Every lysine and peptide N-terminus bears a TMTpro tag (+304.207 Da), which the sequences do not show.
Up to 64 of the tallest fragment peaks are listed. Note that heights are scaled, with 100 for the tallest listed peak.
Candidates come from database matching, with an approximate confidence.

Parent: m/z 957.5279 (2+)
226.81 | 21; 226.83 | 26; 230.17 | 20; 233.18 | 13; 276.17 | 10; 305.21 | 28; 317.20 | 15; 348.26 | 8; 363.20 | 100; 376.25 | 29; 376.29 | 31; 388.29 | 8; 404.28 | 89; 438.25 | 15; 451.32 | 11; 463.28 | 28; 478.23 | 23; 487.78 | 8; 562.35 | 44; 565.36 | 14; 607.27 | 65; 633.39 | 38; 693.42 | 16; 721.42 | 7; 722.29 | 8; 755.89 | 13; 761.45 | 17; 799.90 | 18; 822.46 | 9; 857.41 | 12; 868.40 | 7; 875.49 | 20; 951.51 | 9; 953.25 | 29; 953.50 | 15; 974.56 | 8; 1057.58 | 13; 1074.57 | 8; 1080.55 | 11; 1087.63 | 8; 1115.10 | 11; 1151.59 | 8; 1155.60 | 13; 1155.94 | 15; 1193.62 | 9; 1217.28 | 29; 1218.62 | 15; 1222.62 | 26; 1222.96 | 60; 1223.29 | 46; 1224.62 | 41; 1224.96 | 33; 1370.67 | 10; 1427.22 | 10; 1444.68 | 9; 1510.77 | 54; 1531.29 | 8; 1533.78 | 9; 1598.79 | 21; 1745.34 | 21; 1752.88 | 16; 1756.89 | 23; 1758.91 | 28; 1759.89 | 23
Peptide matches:
* VPGYLEEEGANK | firm, 99%
Molecular formula: C73[13C]14H138N16[15N]4O27 | Calculated mass: 1913.0391 Da | Mass error: +1.1 ppm | Share of listed intensity explained: 21% | Bonds covered: 8 of 11 | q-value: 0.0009 | Order not shown by the fragments: P2-Y4, G9-A10
Marked peaks: intact tag at 305.21; a(1) at 376.29; b(1) at 404.28; y(1) at 451.32; y(2) at 565.36; y(4) at 693.42; b(4) at 721.42; y(11)(2+) at 755.89; y(5) at 822.46; y(6) at 951.51; b(7)-H2O at 1074.57; y(7) at 1080.55; y(11) at 1510.77

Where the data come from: Proteins were digested with trypsin. The mass spectrometer used for acquisition was Orbitrap Fusion Lumos.